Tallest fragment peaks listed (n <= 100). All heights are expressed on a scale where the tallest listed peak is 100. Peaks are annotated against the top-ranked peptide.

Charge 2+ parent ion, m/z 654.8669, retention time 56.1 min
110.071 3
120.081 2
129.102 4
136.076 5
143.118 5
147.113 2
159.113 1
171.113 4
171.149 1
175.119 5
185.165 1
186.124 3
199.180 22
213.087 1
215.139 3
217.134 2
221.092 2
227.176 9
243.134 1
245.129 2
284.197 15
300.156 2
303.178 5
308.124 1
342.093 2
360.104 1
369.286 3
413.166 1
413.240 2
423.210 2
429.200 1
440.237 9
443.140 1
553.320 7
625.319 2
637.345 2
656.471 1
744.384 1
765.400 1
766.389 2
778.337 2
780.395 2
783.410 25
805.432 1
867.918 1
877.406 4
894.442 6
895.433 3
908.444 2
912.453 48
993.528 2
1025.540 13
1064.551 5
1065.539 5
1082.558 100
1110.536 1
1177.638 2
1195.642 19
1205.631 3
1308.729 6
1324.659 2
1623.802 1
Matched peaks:
110.07  imm. H
143.12  int. LG-CO
171.11  int. LG
175.12  y1
199.18  a2
215.14  int. TL
227.18  b2
243.13  int. LE
284.20  b3
300.16  int. GLE
303.18  y2
413.24  int. LGLE
423.21  y3-NH3
429.20  int. GLEE
440.24  y3
553.32  y4
765.40  y6-H2O
766.39  y6-NH3
783.41  y6
894.44  y7-H2O
895.43  y7-NH3
912.45  y7
1025.54  y8
1064.55  y9-H2O
1065.54  y9-NH3
1082.56  y9
1177.64  y10-H2O
1195.64  y10
1308.73  prec
Best match: LLGLEETLHQR
Est. probability: 99%
Mods: none | Molecular formula: C57H97N17O18 | Error: -0.4 ppm | Bond coverage: 9 of 10 | Neutral mass: 1307.719 Da | Residues the ladder does not order: E6-T7

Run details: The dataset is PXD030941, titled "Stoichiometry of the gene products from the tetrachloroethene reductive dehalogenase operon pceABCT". Cell-free extracts and soluble and membrane fractions from cultures grown on H2 with tetrachloroethene were analysed by discovery shotgun proteomics. These runs guided peptide selection for a targeted, heavy-peptide quantification. The protease used was trypsin. Data were collected on Orbitrap Exploris 480.